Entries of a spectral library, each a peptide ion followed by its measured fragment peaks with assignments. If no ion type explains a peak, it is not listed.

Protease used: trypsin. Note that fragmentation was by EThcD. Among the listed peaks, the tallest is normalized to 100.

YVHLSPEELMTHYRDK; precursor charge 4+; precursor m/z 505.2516
1216.60=37 "c10"
972.48=49 "c8"
944.95=46 "c15 2+"
887.44=99 "c14 2+"
870.42=36 "z14 2+"
843.43=55 "c7"
809.89=100 "y13 2+"
809.39=79 "c13 2+"
802.39=53 "y6-NH3"
728.36=47 "c12 2+ 13C"
727.86=30 "c12 2+"
714.39=40 "c6"
709.84=29 "y11 2+"
589.29=58 "z9 2+ 13C"
588.78=50 "z9 2+"
530.31=38 "c4"
500.75=62 "prec-H2O 4+"
402.22=45 "z3"
351.68=31 "z5 2+"
Confidence: 99%